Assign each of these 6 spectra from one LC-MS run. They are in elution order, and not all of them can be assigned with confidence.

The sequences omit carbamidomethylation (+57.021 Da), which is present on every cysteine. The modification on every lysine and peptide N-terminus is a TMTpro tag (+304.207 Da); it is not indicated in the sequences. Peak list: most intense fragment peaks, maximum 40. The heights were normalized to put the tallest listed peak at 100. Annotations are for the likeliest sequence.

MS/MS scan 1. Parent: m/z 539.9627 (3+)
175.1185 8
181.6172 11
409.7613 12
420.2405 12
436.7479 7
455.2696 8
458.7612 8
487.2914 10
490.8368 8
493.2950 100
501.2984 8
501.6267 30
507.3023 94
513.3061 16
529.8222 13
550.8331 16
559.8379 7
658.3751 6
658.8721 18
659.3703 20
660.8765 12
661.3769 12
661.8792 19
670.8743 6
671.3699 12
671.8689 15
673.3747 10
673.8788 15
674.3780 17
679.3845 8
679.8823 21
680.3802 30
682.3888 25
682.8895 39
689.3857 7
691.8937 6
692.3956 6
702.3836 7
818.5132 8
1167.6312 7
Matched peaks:
ion	m/z
y1+	175.1185
y4+	818.5132
y4++	409.7613
b1+	420.2405
y7-H3PO4++	550.8331
b4-H3PO4+	702.3836
parent-H3PO4+++	507.3023
Best match: DGRS[Phospho]PNKR 0.90
Precursor mass error: +1.1 ppm
Bond coverage: 3 of 7
Organism: Homo sapiens

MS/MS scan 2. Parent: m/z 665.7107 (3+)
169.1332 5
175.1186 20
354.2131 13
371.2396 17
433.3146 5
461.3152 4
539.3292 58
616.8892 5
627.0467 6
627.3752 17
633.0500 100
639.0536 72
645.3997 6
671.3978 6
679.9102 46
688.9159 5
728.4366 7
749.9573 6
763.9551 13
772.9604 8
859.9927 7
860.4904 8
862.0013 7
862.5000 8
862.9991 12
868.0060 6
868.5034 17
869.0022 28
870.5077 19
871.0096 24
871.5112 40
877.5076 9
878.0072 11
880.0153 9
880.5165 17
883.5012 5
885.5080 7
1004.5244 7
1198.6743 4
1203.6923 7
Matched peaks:
ion	m/z
y1+	175.1186
y3+	371.2396
y5+	539.3292
b1+	461.3152
b6++	616.8892
b7++	645.3997
y3-NH3+	354.2131
y11-H3PO4+	1004.5244
b8-H3PO4++	679.9102
b9-H3PO4++	728.4366
b10-H3PO4++	763.9551
parent-H3PO4+++	633.0500
Best match: RKPNAGGS[Phospho]PAPVR 0.99
Precursor mass error: +1.5 ppm
Bond coverage: 6 of 12
Organism: Homo sapiens

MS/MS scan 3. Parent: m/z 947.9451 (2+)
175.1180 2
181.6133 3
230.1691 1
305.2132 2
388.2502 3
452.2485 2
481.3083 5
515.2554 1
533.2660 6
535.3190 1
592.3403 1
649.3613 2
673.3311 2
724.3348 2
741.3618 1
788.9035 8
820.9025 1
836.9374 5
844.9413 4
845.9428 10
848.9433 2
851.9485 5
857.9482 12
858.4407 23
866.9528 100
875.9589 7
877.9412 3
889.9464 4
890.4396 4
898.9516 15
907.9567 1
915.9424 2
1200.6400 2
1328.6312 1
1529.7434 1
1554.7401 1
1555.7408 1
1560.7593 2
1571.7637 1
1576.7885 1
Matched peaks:
ion	m/z
y1+	175.1180
y5+	533.2660
b1+	452.2485
y5-H2O+	515.2554
y14-H3PO4++	673.3311
b2-CH4SO+	535.3190
b3-CH4SO+	592.3403
b4-CH4SO+	649.3613
parent-H3PO4++	898.9516
parent-CH4SO++	915.9424
tag ion	305.2132
Best match: M[Oxidation]FGGPGTAS[Phospho]RPSSSR 0.35; else M[Oxidation]FGGPGT[Phospho]ASRPSSSR 0.15
These differ only in where the modification sits.

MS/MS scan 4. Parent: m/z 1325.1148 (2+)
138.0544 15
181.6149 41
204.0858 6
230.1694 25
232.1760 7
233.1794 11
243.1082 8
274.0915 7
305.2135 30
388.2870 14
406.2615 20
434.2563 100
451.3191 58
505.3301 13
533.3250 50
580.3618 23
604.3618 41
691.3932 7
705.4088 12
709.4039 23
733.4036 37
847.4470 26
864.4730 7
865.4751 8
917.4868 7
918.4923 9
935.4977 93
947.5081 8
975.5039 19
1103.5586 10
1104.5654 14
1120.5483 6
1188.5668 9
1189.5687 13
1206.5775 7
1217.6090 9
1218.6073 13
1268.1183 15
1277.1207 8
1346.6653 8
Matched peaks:
ion	m/z
y1+	451.3191
y2+	580.3618
y3+	709.4039
y5+	935.4977
b1+	434.2563
b2+	533.3250
b3+	604.3618
b4+	733.4036
b5+	847.4470
b6+	975.5039
b7+	1103.5586
b8+	1217.6090
y3-H2O+	691.3932
y5-H2O+	917.4868
y8-H3PO4+	1206.5775
a1+	406.2615
a2+	505.3301
a4+	705.4088
a6+	947.5081
internal-NQ	243.1082
tag ion	305.2135
b8+ M+1	1218.6073
Best match: EVAENQQNQS[Phospho]SDPEEEK 0.60; else EVAENQQNQSS[Phospho]DPEEEK 0.40
These differ only in where the modification sits.
Organism: Homo sapiens

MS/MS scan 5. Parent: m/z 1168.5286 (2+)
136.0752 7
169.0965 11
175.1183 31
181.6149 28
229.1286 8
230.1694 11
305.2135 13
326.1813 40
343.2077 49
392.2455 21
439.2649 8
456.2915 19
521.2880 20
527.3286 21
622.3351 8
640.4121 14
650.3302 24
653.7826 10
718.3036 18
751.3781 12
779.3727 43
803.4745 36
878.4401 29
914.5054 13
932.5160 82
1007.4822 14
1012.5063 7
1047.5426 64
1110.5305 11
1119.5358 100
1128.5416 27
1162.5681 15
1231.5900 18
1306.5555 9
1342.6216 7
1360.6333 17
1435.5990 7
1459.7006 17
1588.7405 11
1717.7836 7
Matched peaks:
ion	m/z
y1+	175.1183
y3+	343.2077
y4+	456.2915
y5+	527.3286
y6+	640.4121
y7+	803.4745
y8+	932.5160
y9+	1047.5426
y10+	1162.5681
b1+	392.2455
b2+	521.2880
b3+	650.3302
b4+	779.3727
b5+	878.4401
b6+	1007.4822
y2-NH3+	229.1286
y3-NH3+	326.1813
y4-NH3+	439.2649
y8-H2O+	914.5054
y11-H3PO4+	1231.5900
y12-H3PO4+	1360.6333
y13-H3PO4+	1459.7006
y14-H3PO4+	1588.7405
y15-H3PO4+	1717.7836
b9-H3PO4+	1306.5555
b10-H3PO4+	1435.5990
a3+	622.3351
a4+	751.3781
parent-H3PO4++	1119.5358
internal-PA	169.0965
Imm-Y	136.0752
tag ion	305.2135
Best match: SEEEVES[Phospho]DDEYLALPAR 0.99
Precursor mass error: -0.1 ppm
Bond coverage: 15 of 16
Organism: Homo sapiens

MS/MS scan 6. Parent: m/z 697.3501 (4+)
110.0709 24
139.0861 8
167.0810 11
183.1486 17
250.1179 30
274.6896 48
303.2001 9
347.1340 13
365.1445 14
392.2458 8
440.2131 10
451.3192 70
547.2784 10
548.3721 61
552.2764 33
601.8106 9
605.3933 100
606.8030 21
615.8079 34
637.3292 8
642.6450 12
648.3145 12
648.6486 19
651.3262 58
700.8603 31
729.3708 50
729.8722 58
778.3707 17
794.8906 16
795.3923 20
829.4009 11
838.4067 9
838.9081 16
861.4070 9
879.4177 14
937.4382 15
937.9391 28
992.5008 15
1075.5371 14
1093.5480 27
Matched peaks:
ion	m/z
y1+	451.3192
y2+	548.3721
y2++	274.6896
y3+	605.3933
y3++	303.2001
b1+	392.2458
b2+	552.2764
b4+	778.3707
b5+	879.4177
b6+	992.5008
b7+	1093.5480
b8++	615.8079
b9++	651.3262
b10++	700.8603
b11++	729.3708
b12++	794.8906
b13++	838.4067
y7-H2O++	547.2784
y13-NH3++	838.9081
b5-H2O+	861.4070
b7-H2O+	1075.5371
b8-H2O++	606.8030
b13-H2O++	829.4009
b15-H3PO4++	937.4382
Imm-H	110.0709
b11++ M+1	729.8722
b12++ M+1	795.3923
b15-H3PO4++ M+1	937.9391
Best match: SCPETLTHAVGMSES[Phospho]PIGPK 0.90; else SCPETLTHAVGMS[Phospho]ESPIGPK 0.05
These differ only in where the modification sits.
Precursor mass error: +1.3 ppm
Bond coverage: 15 of 19
Organism: Homo sapiens

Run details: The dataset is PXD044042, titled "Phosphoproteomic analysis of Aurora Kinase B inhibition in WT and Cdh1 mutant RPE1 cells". The origin of the sample is Homo sapiens. Sample details: strain: RPE1; material: cells; tmt mix: wild type and Cdh1 mutant, barasertib and untreated. The protease used was trypsin. The instrument in this experiment was Orbitrap Eclipse; ions were fragmented by HCD.